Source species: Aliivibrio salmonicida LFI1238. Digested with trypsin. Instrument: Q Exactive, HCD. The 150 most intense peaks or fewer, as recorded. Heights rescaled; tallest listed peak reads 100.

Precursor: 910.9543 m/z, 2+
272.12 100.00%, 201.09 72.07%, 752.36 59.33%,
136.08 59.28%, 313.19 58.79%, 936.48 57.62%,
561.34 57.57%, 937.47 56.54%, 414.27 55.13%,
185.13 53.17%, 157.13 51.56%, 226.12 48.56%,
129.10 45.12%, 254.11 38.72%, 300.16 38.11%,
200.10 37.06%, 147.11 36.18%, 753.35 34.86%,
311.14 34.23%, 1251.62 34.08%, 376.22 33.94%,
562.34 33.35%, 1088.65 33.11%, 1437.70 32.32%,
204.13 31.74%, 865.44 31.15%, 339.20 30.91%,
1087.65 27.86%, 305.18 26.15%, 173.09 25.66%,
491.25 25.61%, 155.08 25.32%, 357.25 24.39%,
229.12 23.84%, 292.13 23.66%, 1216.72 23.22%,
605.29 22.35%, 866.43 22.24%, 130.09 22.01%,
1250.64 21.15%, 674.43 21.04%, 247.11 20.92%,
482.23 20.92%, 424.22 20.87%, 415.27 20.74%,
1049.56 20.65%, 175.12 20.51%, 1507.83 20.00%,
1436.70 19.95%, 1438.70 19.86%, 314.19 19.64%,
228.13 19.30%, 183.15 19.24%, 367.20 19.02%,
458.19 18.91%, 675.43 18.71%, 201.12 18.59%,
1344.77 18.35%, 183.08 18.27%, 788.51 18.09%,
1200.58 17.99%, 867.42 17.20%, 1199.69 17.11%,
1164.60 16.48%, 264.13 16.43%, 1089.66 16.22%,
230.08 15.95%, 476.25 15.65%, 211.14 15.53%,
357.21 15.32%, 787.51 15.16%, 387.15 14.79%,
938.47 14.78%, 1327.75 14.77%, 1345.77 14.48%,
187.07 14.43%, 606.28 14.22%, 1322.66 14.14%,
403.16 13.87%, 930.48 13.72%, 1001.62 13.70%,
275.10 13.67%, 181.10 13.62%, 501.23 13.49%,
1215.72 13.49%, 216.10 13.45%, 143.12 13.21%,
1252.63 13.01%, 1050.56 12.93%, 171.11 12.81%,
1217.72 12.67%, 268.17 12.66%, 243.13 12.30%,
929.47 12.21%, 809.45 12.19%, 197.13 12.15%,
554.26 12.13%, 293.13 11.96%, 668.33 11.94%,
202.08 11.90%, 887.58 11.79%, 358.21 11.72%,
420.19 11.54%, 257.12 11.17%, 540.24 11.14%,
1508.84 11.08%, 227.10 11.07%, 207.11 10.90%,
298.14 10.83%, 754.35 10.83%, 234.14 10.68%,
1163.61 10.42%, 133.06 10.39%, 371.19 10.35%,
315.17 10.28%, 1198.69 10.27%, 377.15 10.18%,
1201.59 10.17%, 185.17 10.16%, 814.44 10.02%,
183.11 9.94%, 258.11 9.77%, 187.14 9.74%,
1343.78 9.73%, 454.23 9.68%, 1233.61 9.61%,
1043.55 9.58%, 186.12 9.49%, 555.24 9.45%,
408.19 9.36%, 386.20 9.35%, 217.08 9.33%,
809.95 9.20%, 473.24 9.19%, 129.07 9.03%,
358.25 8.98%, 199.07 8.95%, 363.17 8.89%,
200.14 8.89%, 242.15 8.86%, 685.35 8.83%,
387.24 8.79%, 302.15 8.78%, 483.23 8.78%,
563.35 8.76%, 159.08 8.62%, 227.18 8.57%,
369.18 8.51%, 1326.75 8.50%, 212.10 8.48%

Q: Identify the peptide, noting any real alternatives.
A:
1. EAAIDASNIAIFNDATGK	very strong, 99%

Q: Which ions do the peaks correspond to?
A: 129.10 = y(1)-H2O, 130.09 = y(1)-NH3, 147.11 = y(1), 173.09 = a(2), 183.08 = b(2)-H2O, 186.12 = y(2)-H2O, 201.09 = b(2), 204.13 = y(2), 254.11 = b(3)-H2O, 272.12 = b(3), 300.16 = internal-AID, 305.18 = y(3), 315.17 = internal-SNI, 358.21 = y(4)-H2O, 367.20 = b(4)-H2O, 371.19 = internal-AAID, 376.22 = y(4), 377.15 = internal-FND, 386.20 = internal-ASNI, 473.24 = y(5)-H2O, 482.23 = b(5)-H2O, 483.23 = b(5)-H2O iso1, 491.25 = y(5), 605.29 = y(6), 752.36 = y(7), 865.44 = y(8), 936.48 = y(9), 1049.56 = y(10), 1163.61 = y(11), 1233.61 = y(12)-NH3, 1250.64 = y(12), 1436.70 = y(14), 1437.70 = y(14) iso1, 1438.70 = y(14) iso2
Further peaks fit a co-eluting peptide: LAQYQQSNVLIFGPLK, charge 2, m/z 910.01; its peaks: 185.13 = b(2), 313.19 = b(3), 357.25 = y(3), 414.27 = y(4), 476.25 = b(4), 561.34 = y(5), 674.43 = y(6), 787.51 = y(7), 1087.65 = y(10), 1215.72 = y(11), 1343.78 = y(12)